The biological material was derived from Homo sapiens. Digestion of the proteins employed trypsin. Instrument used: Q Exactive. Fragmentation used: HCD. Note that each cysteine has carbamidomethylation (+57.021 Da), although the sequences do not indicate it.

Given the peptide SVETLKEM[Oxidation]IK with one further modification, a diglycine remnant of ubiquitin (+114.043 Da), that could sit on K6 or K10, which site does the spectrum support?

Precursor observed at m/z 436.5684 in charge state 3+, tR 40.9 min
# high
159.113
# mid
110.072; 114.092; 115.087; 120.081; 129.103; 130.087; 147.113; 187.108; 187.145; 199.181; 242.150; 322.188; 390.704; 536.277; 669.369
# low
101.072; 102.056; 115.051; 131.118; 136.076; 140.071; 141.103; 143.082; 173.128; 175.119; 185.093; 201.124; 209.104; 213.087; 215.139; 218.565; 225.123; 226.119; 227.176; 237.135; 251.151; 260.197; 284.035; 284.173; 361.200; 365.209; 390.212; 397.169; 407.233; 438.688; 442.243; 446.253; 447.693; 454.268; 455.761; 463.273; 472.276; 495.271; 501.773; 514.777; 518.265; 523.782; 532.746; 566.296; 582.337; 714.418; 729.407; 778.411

Checked against y1 at 147.113, y3 at 407.233 and y4 at 536.277: K6 fits, no fit for K10. The site is K6, that is, SVETLK[GG]EM[Oxidation]IK.

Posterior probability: 99%
What each peak is: 102.056 -> imm E, 129.103 -> y1-H2O, 130.087 -> y1-NH3, 147.113 -> y1, 159.113 -> a2, 187.108 -> b2, 260.197 -> y2, 407.233 -> y3, 446.253 -> y6 2+, 472.276 -> y4-CH4SO, 518.265 -> y4-H2O, 536.277 -> y4, 714.418 -> y5-CH4SO, 778.411 -> y5